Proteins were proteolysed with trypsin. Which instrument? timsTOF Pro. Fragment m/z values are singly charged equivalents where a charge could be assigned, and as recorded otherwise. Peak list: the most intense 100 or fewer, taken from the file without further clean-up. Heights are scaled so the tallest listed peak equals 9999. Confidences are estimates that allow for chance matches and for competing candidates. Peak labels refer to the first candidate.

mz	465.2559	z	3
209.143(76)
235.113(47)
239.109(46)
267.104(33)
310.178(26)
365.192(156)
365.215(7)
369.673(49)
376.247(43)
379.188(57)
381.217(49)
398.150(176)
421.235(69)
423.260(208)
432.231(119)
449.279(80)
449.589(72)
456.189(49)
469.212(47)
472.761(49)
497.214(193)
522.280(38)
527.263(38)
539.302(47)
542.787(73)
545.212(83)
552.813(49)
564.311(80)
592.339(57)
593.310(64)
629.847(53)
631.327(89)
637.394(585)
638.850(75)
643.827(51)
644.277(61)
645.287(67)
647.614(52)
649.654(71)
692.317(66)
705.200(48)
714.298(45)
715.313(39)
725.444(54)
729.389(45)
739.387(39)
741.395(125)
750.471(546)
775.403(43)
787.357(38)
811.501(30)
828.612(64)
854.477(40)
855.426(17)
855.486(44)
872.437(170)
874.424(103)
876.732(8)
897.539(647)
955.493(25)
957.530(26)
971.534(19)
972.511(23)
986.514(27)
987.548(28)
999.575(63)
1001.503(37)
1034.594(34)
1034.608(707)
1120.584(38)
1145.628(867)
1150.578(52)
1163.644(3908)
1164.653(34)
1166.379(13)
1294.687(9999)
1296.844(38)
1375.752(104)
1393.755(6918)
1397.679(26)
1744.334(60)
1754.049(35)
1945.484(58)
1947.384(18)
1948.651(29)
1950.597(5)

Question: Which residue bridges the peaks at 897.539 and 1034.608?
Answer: Between the peaks lies a gap of 137.069, matching histidine (H), for which the residue mass is 137.059.

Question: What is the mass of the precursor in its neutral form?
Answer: 1392.746 Da, where the mass equals 3 times (m/z − 1.00728).

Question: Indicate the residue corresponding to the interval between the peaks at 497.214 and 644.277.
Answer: Here the gap is 147.063, a match for phenylalanine (F) with its residue mass of 147.068.

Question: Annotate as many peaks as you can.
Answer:
mz,ion
310.178,y2
423.260,y3
637.394,y4
750.471,y5
897.539,y6
449.279,y6++
1034.608,y7
1163.644,y8
1294.687,y9
432.231,y9+++
497.214,b4
644.277,b5
379.188,b6++
542.787,b8++
1145.628,y8-H2O
638.850,y9-H2O++
1393.755,p
398.150,internal MEH
527.263,internal EHFI
1164.653,y8 13C

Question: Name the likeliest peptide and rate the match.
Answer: VMEHFIK[+86.0368]LYK [90%]